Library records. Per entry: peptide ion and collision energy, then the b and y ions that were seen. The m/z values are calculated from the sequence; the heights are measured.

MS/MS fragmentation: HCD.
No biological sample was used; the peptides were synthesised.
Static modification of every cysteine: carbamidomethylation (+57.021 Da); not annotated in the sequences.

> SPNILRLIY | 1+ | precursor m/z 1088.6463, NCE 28
BEGIN PEAKS
- 412.219 (360) b4
- 525.303 (240) b5
- 677.434 (160) y5
- 681.404 (1000) b6
- 794.488 (400) b7
- 904.561 (240) y7
- 907.572 (970) b8
END PEAKS

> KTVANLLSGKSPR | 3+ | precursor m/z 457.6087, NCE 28
BEGIN PEAKS
- 175.119 (30) y1
- 230.150 (40) b2
- 244.153 (20) y4(2+)
- 272.172 (40) y2
- 272.664 (60) y5(2+)
- 314.195 (40) b6(2+)
- 316.180 (210) y6(2+)
- 329.218 (20) b3
- 359.204 (150) y3
- 370.737 (10) b7(2+)
- 372.722 (60) y7(2+)
- 400.255 (10) b4
- 414.253 (20) b8(2+)
- 429.264 (40) y8(2+)
- 486.285 (120) y9(2+)
- 487.299 (60) y4
- 514.298 (130) b5
- 521.804 (330) y10(2+)
- 544.320 (230) y5
- 571.338 (540) y11(2+)
- 621.862 (1000) y12(2+)
- 627.382 (400) b6
- 631.352 (810) y6
- 740.466 (40) b7
- 744.436 (190) y7
- 827.499 (20) b8
- 857.520 (40) y8
- 884.520 (20) b9
- 971.563 (50) y9
- 1042.600 (60) y10
END PEAKS

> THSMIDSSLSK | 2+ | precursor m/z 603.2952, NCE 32
BEGIN PEAKS
- 147.113 (170) y1
- 234.145 (260) y2
- 239.114 (1000) b2
- 326.146 (150) b3
- 347.229 (80) y3
- 434.261 (50) y4
- 457.186 (50) b4
- 521.293 (160) y5
- 552.771 (270) y10(2+)
- 570.270 (40) b5
- 636.320 (120) y6
- 685.297 (50) b6
- 749.404 (110) y7
- 772.329 (20) b7
- 859.361 (40) b8
- 880.444 (180) y8
- 967.477 (720) y9
- 972.445 (10) b9
- 1059.478 (10) b10
END PEAKS

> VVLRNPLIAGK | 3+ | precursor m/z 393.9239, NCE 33
BEGIN PEAKS
- 147.113 (510) y1
- 199.144 (170) b2
- 204.134 (870) y2
- 275.171 (880) y3
- 291.690 (50) b5(2+)
- 299.700 (30) y6(2+)
- 388.255 (440) y4
- 434.772 (20) y8(2+)
- 453.300 (30) b8(2+)
- 468.329 (130) b4
- 491.314 (420) y9(2+)
- 501.340 (30) y5
- 540.848 (170) y10(2+)
- 582.372 (1000) b5
- 598.392 (30) y6
- 712.435 (40) y7
- 792.509 (80) b7
END PEAKS

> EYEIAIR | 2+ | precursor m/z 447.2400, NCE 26
BEGIN PEAKS
- 175.119 (200) y1
- 236.666 (10) y4(2+)
- 288.203 (200) y2
- 293.113 (70) b2
- 359.240 (1000) y3
- 382.719 (20) y6(2+)
- 422.156 (30) b3
- 472.324 (540) y4
- 601.367 (540) y5
- 764.430 (40) y6
END PEAKS